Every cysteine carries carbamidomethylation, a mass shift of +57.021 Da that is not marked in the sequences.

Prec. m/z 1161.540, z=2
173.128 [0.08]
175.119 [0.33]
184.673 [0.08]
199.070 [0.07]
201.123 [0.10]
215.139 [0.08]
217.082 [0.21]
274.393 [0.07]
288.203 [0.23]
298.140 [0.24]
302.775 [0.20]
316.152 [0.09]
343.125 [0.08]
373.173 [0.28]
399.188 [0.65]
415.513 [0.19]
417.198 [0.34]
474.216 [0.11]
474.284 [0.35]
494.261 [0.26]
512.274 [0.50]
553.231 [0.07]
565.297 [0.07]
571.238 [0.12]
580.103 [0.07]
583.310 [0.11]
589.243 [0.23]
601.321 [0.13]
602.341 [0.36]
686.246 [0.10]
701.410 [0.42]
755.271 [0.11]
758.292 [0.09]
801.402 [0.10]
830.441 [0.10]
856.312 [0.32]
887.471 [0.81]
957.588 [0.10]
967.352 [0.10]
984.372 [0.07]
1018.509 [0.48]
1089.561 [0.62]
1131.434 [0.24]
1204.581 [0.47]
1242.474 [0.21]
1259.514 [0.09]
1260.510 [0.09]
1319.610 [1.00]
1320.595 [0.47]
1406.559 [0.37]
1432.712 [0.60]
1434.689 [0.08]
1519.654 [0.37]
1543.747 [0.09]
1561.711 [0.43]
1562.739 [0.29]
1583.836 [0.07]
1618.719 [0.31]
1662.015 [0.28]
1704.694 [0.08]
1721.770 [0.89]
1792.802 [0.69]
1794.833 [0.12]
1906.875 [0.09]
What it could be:
- DTVTLACEIDDAMGEVQWLR (prob. 0.99)
Chemical formula: C98H156N26O35S2
Calculated monoisotopic mass: 2321.0668 Da
Share of listed intensity explained: 56%
Cleavages seen: 15 of 19
Precursor neutral mass: 2321.065 Da
Matched peaks:
173.128 [0.08] "TV-CO internal"
175.119 [0.33] "y(1)"
184.673 [0.08] "unknown"
199.070 [0.07] "b(2)-H2O"
201.123 [0.10] "TV internal"
215.139 [0.08] "TL internal"
217.082 [0.21] "b(2)"
274.393 [0.07] "unknown"
288.203 [0.23] "y(2)"
298.140 [0.24] "b(3)-H2O"
302.775 [0.20] "unknown"
316.152 [0.09] "b(3)"
343.125 [0.08] "unknown"
373.173 [0.28] "unknown"
399.188 [0.65] "b(4)-H2O"
415.513 [0.19] "unknown"
417.198 [0.34] "b(4)"
474.216 [0.11] "unknown"
474.284 [0.35] "y(3)"
494.261 [0.26] "unknown"
512.274 [0.50] "b(5)-H2O"
553.231 [0.07] "unknown"
565.297 [0.07] "unknown"
571.238 [0.12] "unknown"
580.103 [0.07] "unknown"
583.310 [0.11] "b(6)-H2O"
589.243 [0.23] "unknown"
601.321 [0.13] "b(6)"
602.341 [0.36] "y(4)"
686.246 [0.10] "unknown"
701.410 [0.42] "y(5)"
755.271 [0.11] "unknown"
758.292 [0.09] "unknown"
801.402 [0.10] "unknown"
830.441 [0.10] "unknown"
856.312 [0.32] "unknown"
887.471 [0.81] "y(7)"
957.588 [0.10] "unknown"
967.352 [0.10] "unknown"
984.372 [0.07] "unknown"
1018.509 [0.48] "y(8)"
1089.561 [0.62] "y(9)"
1131.434 [0.24] "unknown"
1204.581 [0.47] "y(10)"
1242.474 [0.21] "unknown"
1259.514 [0.09] "unknown"
1260.510 [0.09] "unknown"
1319.610 [1.00] "y(11)"
1320.595 [0.47] "unknown"
1406.559 [0.37] "unknown"
1432.712 [0.60] "unknown"
1434.689 [0.08] "unknown"
1519.654 [0.37] "unknown"
1543.747 [0.09] "unknown"
1561.711 [0.43] "unknown"
1562.739 [0.29] "unknown"
1583.836 [0.07] "unknown"
1618.719 [0.31] "unknown"
1662.015 [0.28] "unknown"
1704.694 [0.08] "unknown"
1721.770 [0.89] "y(14)"
1792.802 [0.69] "y(15)"
1794.833 [0.12] "unknown"
1906.875 [0.09] "unknown"

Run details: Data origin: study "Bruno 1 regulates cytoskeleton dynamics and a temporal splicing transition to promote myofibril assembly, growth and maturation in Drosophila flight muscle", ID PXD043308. Organism(s): Drosophila melanogaster. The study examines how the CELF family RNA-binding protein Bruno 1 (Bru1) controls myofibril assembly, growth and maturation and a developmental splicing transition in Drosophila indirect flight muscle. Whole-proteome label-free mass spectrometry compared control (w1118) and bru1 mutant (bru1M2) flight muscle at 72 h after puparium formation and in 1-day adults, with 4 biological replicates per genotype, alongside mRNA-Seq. The sample: material: flight muscle. The digest was prepared with trypsin. Instrument = Q Exactive HF; fragmentation = HCD.